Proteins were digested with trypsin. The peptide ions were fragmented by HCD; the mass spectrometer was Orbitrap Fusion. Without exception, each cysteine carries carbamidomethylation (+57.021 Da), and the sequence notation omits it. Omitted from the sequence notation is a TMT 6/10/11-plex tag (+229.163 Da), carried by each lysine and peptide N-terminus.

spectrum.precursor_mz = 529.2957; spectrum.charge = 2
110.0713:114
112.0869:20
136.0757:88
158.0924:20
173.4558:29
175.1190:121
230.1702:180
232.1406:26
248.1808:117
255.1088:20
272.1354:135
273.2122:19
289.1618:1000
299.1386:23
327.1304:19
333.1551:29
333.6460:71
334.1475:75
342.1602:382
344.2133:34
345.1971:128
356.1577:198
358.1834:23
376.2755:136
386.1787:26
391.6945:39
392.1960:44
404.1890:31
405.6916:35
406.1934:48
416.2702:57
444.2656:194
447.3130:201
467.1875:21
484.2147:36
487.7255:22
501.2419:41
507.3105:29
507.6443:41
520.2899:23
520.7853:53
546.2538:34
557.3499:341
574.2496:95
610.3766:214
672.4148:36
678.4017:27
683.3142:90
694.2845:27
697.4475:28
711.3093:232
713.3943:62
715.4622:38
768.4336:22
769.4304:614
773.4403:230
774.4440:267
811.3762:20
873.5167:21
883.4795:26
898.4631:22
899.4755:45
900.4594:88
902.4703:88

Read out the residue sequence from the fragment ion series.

Precursor: m/z 529.2957; charge: 2+; neutral mass: 1056.577 Da.

Reading the y ions from the C-terminus, with water plus a proton (19.018) as the start:
y1 175.1190: +156.1012 = R
y2 289.1618: +114.0428 = N
y3 404.1890: +115.0272 = possibly D
y4 501.2419: +97.0529 = P
y6 713.3943: +212.1524 = perhaps L/I + V (order unknown)
End of the y ladder to MH+: 344.19 = D with the terminal +229.16

Reading from the N-terminal end, the b series starts at a proton (1.007):
b1 345.1971: +344.1898 = D with the terminal +229.16
b2 444.2656: +99.0685 = V
b3 557.3499: +113.0843 = L/I
b5 769.4304: +212.0805 = perhaps D + P (order unknown)
b6 883.4795: +114.0491 = N
MH+ minus water minus the last b ion: 156.09 = R

So far the sequence reads DVLP(115.0272 Da)NR, with masses in place of the unread parts. Any L could be I.

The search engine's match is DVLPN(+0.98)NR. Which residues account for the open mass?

N(+0.98) accounts for the 115.0272 gap (calc. 115.027).
Whole peptide: calculated 1056.577 Da, measured 1056.577.

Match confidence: near certain
Explained peaks:
112.09,Imm-R-NH3
158.09,y1-NH3
175.12,y1
230.17,whole tag
272.14,y2-NH3
289.16,y2
327.13,internal PN(+0.98)N
345.20,b1
386.18,y3-H2O
404.19,y3
416.27,a2
444.27,b2
484.21,y4-NH3
501.24,y4
520.29,precursor-H2O++
520.79,precursor-NH3++
557.35,b3
713.39,y6
769.43,b5
883.48,b6